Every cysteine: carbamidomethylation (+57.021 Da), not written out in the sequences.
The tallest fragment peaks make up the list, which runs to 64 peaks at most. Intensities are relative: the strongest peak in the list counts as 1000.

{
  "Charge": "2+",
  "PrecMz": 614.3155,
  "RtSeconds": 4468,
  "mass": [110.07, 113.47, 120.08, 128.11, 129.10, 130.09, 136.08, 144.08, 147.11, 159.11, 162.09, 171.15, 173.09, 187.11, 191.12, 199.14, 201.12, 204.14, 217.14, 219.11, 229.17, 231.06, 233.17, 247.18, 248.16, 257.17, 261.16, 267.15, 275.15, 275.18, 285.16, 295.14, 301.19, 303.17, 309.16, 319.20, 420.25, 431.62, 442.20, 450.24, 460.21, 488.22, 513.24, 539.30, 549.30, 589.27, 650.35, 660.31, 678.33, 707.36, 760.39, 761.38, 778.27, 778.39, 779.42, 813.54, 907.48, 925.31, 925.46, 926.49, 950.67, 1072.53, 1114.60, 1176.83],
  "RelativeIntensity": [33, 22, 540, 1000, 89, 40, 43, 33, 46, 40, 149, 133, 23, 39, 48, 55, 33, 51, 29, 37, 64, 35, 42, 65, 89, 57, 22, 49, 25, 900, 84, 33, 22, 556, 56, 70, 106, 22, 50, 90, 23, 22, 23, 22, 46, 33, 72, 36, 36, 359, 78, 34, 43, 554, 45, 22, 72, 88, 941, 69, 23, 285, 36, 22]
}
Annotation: Imm-F = 120.08; a1 = 128.11; y1-H2O = 129.10; y1-NH3 = 130.09; y1 = 147.11; internal-TA = 173.09; internal-FA-CO = 191.12; internal-FA = 219.11; y2 = 248.16; internal-FF-CO = 267.15; y5++ = 275.15; a2 = 275.18; b2-H2O = 285.16; internal-FF = 295.14; y3-H2O = 301.19; b2 = 303.17; y3 = 319.20; y4 = 420.25; b3 = 450.24; y7 = 707.36; y8-H2O = 760.39; y8 = 778.39; y9 = 925.46; y10 = 1072.53
Likeliest peptide: (ac)-IFFAGTETATK, probability 99%
PTMs: acetylation on the N-terminus; Chemical formula: C57H86N12O18; Source protein: Amine oxidase [flavin-containing] A (MAOA, P21397); Residues: 430-440; Protein's organism: Homo sapiens

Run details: The sample was taken from Homo sapiens. Proteolytic enzyme: trypsin. The fragmentation method was HCD.